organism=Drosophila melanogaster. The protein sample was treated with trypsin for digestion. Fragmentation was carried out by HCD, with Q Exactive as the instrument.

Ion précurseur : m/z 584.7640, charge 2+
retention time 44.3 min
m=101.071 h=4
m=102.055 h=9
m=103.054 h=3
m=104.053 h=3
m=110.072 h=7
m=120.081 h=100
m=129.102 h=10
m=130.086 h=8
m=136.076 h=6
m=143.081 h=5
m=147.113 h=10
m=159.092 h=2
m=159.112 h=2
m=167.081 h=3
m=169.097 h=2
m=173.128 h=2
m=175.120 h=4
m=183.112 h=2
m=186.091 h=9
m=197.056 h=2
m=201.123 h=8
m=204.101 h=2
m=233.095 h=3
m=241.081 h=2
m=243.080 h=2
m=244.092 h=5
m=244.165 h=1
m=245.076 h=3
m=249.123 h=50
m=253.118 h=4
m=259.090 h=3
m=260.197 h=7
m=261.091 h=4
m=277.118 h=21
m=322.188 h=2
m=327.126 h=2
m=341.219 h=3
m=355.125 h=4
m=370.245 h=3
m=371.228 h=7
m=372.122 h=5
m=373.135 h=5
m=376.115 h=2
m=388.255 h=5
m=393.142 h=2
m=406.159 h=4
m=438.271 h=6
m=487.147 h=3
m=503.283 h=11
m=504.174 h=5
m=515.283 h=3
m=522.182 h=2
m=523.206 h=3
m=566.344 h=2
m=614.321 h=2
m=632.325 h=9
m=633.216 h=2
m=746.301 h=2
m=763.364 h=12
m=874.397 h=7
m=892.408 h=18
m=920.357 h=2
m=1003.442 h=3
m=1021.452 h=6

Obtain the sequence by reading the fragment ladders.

The neutral mass is 1167.513 Da for the 2+ precursor at m/z 584.7640.

y ions in order from the C-terminus, measured from water plus a proton (19.018):
y1 147.113: +128.095 = K
y2 260.197: +113.084 = L/I
y3 388.255: +128.058 = Q
y4 503.283: +115.028 = D
y5 632.325: +129.042 = E
y6 763.364: +131.039 = M
y7 892.408: +129.044 = E
y8 1021.452: +129.044 = E
Intact peptide (MH+) less the final y ion: 147.07 = F

b series read N-terminus first; origin at a proton (1.007):
b2 277.118: +276.111 = a mass that would fit E + F
b3 406.159: +129.041 = E

Peptide matched to the spectrum: FEEMEDQLK, computed mass 1167.512 Da. The masses do not tell L from I, so that choice is not read from the ladders.

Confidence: 99%
Ions assigned: y1 +K = 147.11, y2 +L = 260.20, y3 +Q = 388.26, y4 +D = 503.28, y5 +E = 632.33, y6 +M = 763.36, y7 +E = 892.41, y8 +E = 1021.45, b2 +FE = 277.12, b3 +E = 406.16, y1-H2O = 129.10, y1-NH3 = 130.09, y3-H2O = 370.25, y3-NH3 = 371.23, y7-H2O = 874.40, y8-H2O = 1003.44, a2 = 249.12, EM-CO internal = 233.10, EM-H2O internal = 243.08, DQ internal = 244.09, ED internal = 245.08, EM internal = 261.09, EDQ-H2O internal = 355.13, EDQ internal = 373.14, MED internal = 376.12, MEDQ internal = 504.17, imm(Q) = 101.07, imm(E) = 102.06, imm(M) = 104.05, imm(F) = 120.08